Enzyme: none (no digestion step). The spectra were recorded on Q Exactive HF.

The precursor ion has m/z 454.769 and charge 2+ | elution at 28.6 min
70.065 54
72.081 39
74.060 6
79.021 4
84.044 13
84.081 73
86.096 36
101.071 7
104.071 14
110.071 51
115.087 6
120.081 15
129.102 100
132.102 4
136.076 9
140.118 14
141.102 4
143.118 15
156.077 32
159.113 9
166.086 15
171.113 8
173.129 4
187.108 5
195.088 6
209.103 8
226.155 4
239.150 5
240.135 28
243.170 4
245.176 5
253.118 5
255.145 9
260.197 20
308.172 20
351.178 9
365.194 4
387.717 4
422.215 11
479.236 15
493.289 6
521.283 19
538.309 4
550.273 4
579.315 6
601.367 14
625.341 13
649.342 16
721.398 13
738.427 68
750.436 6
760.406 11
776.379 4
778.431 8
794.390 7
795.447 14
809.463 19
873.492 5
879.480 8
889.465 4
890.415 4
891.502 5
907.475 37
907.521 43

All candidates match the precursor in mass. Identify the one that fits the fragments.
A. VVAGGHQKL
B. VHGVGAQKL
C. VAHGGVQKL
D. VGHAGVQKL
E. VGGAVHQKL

Choice C (VAHGGVQKL).

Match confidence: 99%
Matched peaks: 72.081 (immonium V), 84.044 (immonium Q-NH3), 84.081 (immonium K-NH3), 86.096 (immonium L/I), 101.071 (immonium Q), 110.071 (immonium H), 132.102 (y1), 143.118 (a2), 171.113 (b2), 243.170 (y2-NH3), 260.197 (y2), 308.172 (b3), 351.178 (internal HGGV), 365.194 (b4), 422.215 (b5), 493.289 (a6), 521.283 (b6), 601.367 (y6), 649.342 (b7), 721.398 (y7-NH3), 738.427 (y7), 760.406 (b8-NH3), 809.463 (y8)